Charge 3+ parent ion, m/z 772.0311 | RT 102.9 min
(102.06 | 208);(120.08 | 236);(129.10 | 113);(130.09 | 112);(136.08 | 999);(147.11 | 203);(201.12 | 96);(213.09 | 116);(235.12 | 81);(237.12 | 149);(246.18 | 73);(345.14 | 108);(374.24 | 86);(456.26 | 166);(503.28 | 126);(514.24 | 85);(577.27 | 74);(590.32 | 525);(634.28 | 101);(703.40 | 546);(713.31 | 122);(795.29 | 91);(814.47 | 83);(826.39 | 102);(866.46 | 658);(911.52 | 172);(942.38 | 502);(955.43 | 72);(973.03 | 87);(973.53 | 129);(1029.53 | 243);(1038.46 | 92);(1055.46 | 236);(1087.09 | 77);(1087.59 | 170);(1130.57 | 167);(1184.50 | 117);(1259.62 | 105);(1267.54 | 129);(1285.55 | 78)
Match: NDPHLCDFIETYYLSEQVK
Chance of being right: 99%
Runners-up: n/a
PTMs: none
Monoisotopic mass: 2313.0623 Da
Explained intensity: 81%
Backbone bonds with an ion: 12 of 18
Species: Mus musculus
Precursor neutral mass: 2313.071 Da
Residues the ladder does not order: N1-L5, C6-F8
Annotation:
| m/z | ion |
|---|---|
| 136.08 | imm(Y) |
| 866.46 | y7 |
| 703.40 | y6 |
| 590.32 | y5 |
| 942.38 | b8 |
| 1029.53 | y8 |
| 1055.46 | b9 |
| 120.08 | imm(F) |
| 102.06 | imm(E) |
| 147.11 | y1 |
| 1130.57 | y9 |
| 1267.54 | b11-H2O |
| 503.28 | y4 |
| 713.31 | int(PHLCDF) |
| 1184.50 | b10 |
| 213.09 | int(DP) |
| 129.10 | y1-H2O |
| 130.09 | y1-NH3 |
| 345.14 | int(SEQ) |
| 1259.62 | y10 |
| 634.28 | b11-H2O^2+ |
| 201.12 | int(LS) |
| 374.24 | y3 |
| 235.12 | int(PH) |
| 1285.55 | b11 |
| 577.27 | b5 |
| 246.18 | y2 |

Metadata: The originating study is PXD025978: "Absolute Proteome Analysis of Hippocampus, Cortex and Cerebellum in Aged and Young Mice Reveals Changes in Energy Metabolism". Source species: Mus musculus. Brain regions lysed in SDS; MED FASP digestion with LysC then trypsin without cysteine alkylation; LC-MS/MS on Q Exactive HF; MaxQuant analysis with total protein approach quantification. Digestion of the proteins employed trypsin. Peptides were fragmented with HCD and the spectra were recorded on Q Exactive HF.